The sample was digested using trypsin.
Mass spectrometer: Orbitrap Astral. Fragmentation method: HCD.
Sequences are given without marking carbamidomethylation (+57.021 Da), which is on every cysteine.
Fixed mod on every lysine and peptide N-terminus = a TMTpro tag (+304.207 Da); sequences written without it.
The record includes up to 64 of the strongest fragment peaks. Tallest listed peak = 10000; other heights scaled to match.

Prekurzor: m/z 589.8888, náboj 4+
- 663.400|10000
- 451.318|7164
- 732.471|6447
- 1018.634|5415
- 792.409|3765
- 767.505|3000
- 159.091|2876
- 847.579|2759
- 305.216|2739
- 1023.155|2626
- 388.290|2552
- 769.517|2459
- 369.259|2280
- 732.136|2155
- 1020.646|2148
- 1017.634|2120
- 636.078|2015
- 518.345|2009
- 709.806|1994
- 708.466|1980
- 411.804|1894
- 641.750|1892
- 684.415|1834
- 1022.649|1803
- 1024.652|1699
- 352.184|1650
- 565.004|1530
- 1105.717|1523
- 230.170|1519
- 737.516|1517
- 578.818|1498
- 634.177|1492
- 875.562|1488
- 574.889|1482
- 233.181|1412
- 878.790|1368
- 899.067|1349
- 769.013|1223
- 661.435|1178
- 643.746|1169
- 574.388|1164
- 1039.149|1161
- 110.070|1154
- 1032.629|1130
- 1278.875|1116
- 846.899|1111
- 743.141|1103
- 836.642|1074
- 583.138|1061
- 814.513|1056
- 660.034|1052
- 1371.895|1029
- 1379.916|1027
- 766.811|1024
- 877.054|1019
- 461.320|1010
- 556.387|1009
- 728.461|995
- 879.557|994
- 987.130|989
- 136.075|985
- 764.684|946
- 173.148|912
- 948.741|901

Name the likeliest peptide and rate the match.
KIANLLKPDK
Reliability: firm

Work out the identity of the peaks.
663.400: y3, 451.318: y1, 1018.634: b4-NH3, 847.579: b7^2, 305.216: cleaved tag, 369.259: b1^2, 636.078: b9^3, 518.345: b4^2, 737.516: b1, 574.889: b5^2, 661.435: y6^2, 461.320: b3^2